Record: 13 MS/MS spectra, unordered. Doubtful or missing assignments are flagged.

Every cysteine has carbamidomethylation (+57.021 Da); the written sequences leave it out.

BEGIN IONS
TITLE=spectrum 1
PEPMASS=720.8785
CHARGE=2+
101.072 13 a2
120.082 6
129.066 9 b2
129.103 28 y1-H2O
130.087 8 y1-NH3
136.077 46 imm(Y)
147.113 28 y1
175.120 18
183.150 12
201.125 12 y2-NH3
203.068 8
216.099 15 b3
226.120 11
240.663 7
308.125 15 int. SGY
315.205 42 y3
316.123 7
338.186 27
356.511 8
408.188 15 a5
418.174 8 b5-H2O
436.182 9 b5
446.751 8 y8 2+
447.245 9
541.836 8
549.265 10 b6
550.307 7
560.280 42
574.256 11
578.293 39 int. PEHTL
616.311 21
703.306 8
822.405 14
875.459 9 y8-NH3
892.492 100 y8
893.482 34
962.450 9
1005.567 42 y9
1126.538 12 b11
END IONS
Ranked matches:
1. GASGYLPEHTLPAK | 0.90
Formula: C65H101N17O20 | Mass error: +1.1 ppm | Intensity explained: 64% | Bonds covered: 6 of 13 | Measured neutral mass: 1439.742 Da | Residues whose order the peaks leave open: G1-A2, G4-Y5, P7-L11, P12-A13

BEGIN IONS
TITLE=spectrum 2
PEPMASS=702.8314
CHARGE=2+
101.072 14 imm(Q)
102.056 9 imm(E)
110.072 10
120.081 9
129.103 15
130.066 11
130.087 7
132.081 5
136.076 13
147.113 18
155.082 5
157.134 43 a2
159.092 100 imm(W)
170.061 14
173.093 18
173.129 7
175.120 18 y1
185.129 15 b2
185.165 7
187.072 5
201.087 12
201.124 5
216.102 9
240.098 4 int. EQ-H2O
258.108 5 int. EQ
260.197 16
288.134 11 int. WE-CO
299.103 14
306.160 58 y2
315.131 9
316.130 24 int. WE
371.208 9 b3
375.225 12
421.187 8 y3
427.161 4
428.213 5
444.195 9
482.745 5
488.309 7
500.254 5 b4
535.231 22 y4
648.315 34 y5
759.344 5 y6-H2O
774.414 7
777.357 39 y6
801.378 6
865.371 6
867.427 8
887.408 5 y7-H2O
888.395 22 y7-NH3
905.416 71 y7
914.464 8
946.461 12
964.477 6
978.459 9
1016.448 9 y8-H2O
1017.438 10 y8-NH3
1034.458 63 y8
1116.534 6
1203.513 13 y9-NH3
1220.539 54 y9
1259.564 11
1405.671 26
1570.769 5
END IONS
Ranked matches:
1. AIWEQELNDMR | 0.99
Formula: C60H93N17O20S | Mass error: -1.5 ppm | Intensity explained: 65% | Bonds covered: 9 of 10 | Measured neutral mass: 1403.648 Da | Residues whose order the peaks leave open: A1-I2

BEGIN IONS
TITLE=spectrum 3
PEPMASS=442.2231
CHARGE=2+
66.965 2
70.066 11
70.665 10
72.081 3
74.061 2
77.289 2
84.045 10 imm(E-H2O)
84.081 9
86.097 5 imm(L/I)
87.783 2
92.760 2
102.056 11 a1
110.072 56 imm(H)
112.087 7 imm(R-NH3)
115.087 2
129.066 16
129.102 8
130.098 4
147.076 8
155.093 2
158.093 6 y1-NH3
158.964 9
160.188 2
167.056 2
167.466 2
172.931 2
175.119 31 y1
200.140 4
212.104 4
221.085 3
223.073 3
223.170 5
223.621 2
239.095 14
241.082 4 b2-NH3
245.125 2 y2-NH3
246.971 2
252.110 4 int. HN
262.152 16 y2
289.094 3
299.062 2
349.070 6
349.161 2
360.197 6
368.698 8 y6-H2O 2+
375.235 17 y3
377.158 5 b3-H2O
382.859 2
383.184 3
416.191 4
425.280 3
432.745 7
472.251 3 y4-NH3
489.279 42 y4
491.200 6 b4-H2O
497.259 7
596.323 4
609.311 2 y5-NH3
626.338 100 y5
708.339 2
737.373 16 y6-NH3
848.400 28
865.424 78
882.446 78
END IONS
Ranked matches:
1. EQHNISR | 0.99
Formula: C35H58N14O13 | Mass error: +1.0 ppm | Intensity explained: 49% | Bonds covered: 5 of 6 | Measured neutral mass: 882.432 Da | Residues whose order the peaks leave open: E1-Q2

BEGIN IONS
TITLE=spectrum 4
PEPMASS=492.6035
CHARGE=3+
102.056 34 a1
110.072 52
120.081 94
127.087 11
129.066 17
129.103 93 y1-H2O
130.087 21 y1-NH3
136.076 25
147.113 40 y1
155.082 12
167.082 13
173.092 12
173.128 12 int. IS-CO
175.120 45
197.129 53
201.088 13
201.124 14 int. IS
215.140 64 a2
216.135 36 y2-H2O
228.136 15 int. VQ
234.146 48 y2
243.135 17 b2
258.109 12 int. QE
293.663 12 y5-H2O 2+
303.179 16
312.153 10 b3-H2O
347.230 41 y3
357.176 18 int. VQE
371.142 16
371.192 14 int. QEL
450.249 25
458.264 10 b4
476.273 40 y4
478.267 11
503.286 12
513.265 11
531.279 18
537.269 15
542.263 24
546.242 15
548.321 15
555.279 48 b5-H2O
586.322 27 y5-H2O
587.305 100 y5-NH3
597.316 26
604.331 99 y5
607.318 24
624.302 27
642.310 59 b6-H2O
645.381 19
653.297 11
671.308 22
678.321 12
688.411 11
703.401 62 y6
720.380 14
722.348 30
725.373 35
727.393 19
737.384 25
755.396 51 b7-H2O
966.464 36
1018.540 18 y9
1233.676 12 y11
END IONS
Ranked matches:
1. EISKDSLVQELSK | 0.99
Formula: C63H110N16O24 | Mass error: +0.5 ppm | Intensity explained: 55% | Bonds covered: 8 of 12 | Measured neutral mass: 1474.789 Da | Residues whose order the peaks leave open: E1-I2, S3-K4, D5-L7

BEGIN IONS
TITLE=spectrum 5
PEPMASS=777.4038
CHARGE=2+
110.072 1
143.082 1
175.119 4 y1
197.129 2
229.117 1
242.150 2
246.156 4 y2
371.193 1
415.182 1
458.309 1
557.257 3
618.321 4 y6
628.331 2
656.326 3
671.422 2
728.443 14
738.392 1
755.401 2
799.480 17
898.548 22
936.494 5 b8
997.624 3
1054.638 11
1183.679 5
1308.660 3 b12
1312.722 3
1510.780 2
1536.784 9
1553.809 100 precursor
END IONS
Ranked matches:
1. RVTFLGFDAATEAR | 0.60
2. another sequence or form | 0.40
Measured neutral mass: 1552.793 Da

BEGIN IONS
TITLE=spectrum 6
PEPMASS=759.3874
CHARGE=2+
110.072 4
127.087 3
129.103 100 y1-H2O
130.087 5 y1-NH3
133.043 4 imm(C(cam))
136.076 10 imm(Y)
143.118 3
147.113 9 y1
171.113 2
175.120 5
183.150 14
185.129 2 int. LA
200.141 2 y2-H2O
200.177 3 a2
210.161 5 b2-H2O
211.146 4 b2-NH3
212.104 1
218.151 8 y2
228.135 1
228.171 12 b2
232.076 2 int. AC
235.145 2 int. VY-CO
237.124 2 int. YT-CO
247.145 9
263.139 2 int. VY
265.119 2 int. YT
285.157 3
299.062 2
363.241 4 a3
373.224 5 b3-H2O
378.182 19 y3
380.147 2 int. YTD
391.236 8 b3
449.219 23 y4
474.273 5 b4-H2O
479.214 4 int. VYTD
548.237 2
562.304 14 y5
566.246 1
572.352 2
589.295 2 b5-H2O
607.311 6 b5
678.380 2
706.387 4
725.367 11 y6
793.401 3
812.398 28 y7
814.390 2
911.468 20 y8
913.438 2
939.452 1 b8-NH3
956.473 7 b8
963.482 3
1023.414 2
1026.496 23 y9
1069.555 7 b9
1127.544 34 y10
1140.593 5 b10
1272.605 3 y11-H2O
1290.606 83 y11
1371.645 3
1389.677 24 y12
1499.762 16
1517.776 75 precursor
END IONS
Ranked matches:
1. KVYTDVSYLACAK | 0.99
Formula: C68H108N16O21S | Mass error: +0.4 ppm | Intensity explained: 87% | Bonds covered: 12 of 12 | Measured neutral mass: 1516.760 Da | Residues whose order the peaks leave open: none

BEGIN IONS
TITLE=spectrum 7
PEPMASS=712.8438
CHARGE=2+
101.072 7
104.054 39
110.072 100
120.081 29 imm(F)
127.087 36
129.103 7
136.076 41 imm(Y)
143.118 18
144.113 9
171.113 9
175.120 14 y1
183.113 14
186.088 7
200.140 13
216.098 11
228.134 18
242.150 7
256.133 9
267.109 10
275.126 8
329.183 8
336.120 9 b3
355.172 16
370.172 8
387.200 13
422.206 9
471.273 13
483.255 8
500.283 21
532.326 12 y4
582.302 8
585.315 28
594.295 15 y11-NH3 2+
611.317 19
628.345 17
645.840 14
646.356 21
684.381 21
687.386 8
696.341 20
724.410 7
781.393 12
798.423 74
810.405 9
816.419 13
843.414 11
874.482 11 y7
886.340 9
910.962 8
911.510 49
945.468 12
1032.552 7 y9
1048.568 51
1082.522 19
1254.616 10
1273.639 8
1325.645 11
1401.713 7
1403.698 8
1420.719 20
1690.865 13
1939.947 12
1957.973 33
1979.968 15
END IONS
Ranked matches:
1. YGDGGTDINPLFR | 0.45
2. YGDGGTDINPIFR | 0.45
Mass alone cannot separate the I and L versions.
Measured neutral mass: 1423.673 Da

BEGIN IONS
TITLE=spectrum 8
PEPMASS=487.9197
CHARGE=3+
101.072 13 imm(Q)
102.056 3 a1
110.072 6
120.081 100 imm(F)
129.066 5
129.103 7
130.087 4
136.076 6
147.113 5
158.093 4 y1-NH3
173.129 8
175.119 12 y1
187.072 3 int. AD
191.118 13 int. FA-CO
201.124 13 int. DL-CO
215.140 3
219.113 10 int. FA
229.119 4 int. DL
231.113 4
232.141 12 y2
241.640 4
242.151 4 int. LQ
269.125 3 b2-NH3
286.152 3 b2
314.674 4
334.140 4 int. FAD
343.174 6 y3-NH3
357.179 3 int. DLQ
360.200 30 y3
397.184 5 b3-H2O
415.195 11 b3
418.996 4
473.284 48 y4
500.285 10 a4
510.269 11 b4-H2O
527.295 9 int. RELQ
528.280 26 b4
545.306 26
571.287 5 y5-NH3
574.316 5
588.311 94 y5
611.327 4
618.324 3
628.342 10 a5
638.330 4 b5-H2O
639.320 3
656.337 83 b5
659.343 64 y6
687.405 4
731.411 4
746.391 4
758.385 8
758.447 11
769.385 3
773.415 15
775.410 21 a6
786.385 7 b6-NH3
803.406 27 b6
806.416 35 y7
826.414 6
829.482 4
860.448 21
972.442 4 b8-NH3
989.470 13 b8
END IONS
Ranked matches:
1. ERELQFADLQGR | 0.99
Formula: C62H100N20O21 | Mass error: +0.1 ppm | Intensity explained: 80% | Bonds covered: 10 of 11 | Measured neutral mass: 1460.737 Da | Residues whose order the peaks leave open: E1-R2

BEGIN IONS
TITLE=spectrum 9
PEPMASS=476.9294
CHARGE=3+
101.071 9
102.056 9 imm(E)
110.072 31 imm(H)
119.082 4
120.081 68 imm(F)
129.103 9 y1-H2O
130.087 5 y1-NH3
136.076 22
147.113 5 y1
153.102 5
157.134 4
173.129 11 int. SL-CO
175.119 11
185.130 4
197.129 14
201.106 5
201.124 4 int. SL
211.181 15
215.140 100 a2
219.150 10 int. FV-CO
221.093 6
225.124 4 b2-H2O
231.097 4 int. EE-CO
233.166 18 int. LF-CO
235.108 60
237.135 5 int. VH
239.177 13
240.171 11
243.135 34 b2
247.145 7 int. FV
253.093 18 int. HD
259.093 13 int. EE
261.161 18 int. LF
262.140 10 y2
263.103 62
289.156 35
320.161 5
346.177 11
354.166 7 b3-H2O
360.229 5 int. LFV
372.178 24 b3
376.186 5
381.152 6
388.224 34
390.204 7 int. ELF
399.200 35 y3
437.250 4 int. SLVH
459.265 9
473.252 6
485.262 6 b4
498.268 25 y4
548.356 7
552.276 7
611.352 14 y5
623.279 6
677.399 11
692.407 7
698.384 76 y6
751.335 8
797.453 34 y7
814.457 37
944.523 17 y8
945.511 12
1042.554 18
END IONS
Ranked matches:
1. LEELFVSLVHDK | 0.99
Formula: C66H105N15O20 | Mass error: +0.2 ppm | Intensity explained: 58% | Bonds covered: 10 of 11 | Measured neutral mass: 1427.766 Da | Residues whose order the peaks leave open: L1-E2

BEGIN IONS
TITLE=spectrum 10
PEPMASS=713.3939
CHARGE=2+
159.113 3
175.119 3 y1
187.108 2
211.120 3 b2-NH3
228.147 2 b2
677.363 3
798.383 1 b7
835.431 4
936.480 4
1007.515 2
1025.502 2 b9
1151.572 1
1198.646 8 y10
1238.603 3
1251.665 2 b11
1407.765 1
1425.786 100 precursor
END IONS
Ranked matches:
1. ARPESQELNILR | 0.90
Formula: C60H104N20O20 | Mass error: -0.2 ppm | Intensity explained: 83% | Bonds covered: 4 of 11 | Measured neutral mass: 1424.773 Da | Residues whose order the peaks leave open: A1-R2, P3-E7, L8-N9

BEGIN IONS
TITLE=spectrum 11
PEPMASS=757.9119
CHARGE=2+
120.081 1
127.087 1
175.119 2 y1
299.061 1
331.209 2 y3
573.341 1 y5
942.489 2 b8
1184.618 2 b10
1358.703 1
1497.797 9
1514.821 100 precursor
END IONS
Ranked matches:
1. RIEEITAEIEVGR | 0.90
Formula: C64H111N19O23 | Mass error: -0.5 ppm | Intensity explained: 89% | Bonds covered: 3 of 12 | Measured neutral mass: 1513.809 Da | Residues whose order the peaks leave open: R1-E8, I9-E10, V11-G12

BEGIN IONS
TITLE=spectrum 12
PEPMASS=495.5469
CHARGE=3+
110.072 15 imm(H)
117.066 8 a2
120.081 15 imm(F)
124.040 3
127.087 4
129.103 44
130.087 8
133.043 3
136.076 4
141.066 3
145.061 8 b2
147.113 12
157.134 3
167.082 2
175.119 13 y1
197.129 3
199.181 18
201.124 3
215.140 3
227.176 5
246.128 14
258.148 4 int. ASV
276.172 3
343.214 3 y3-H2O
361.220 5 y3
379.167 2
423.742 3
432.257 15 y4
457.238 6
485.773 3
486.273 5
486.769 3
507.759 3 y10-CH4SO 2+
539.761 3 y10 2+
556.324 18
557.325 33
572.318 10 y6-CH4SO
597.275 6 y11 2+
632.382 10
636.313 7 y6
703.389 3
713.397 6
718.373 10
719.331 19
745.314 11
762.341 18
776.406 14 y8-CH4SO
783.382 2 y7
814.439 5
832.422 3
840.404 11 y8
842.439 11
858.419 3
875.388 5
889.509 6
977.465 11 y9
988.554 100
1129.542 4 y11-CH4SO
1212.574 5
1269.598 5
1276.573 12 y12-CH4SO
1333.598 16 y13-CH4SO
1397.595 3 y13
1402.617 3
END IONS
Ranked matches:
1. SGM(ox)DTHGFGM(ox)ASVR | 0.99
Formula: C59H93N19O22S2 | Mass error: +0.3 ppm | Intensity explained: 30% | Bonds covered: 11 of 13 | Measured neutral mass: 1483.619 Da | Residues whose order the peaks leave open: G9-M10, S12-V13

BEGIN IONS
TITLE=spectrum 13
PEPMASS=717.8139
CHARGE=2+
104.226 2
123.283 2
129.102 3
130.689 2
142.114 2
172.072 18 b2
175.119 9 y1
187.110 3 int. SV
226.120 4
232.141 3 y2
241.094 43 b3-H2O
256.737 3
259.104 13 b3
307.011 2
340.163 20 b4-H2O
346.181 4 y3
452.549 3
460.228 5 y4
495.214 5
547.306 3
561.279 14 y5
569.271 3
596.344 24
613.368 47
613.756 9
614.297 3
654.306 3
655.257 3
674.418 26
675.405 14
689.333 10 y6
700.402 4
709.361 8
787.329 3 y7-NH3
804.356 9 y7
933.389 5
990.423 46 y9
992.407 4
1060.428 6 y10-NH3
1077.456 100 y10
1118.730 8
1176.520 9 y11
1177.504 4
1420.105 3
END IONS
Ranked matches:
1. NGSVSGEDQTNNGR | 0.99
Formula: C53H87N21O26 | Mass error: +0.1 ppm | Intensity explained: 61% | Bonds covered: 11 of 13 | Measured neutral mass: 1433.613 Da | Residues whose order the peaks leave open: N1-G2, G6-E7

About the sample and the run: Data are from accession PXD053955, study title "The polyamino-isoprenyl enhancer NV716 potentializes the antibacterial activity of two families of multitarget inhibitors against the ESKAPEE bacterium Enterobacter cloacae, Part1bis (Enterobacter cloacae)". The sample material stems from Enterobacter cloacae. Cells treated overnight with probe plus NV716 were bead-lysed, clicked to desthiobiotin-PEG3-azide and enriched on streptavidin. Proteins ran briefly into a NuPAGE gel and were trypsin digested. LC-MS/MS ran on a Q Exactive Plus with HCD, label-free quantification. Digested with trypsin. Measurements were performed with Q Exactive Plus as the instrument. The software merged each recognised isotope cluster into one peak at charge 1.